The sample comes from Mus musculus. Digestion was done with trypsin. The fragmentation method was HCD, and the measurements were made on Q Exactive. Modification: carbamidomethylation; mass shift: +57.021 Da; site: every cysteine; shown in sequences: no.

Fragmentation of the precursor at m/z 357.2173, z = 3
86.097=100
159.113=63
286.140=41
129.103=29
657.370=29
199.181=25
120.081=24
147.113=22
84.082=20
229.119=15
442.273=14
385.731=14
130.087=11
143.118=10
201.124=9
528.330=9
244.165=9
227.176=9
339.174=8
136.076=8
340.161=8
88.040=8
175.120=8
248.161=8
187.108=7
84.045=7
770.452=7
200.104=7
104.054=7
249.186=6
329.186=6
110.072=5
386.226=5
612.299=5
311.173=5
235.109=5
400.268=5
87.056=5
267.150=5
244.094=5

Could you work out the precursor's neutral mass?
Taking the proton mass 1.00728 off the m/z and then multiplying by 3 gives 1068.630 Da.

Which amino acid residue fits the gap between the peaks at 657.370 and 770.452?
The spacing comes out at 113.082. That corresponds to leucine or isoleucine (L/I), residue mass 113.084.

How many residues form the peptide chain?
Peptide length = 9 residues.

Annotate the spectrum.
y1 +K 147.11; y3 +PR 400.27; y4 +Q 528.33; y5 +E 657.37; y5++ 329.19; y6 +L 770.45; y6++ 385.73; y7++ +L 442.27; b2 +SV 187.11; y1-H2O 129.10; y1-NH3 130.09; a2 159.11; int. LL-CO 199.18; int. LL 227.18; Imm-E-H2O 84.05; Imm-K-NH3 84.08; Imm-L/I 86.10

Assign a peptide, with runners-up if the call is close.
SVLLEQPRK (0.99)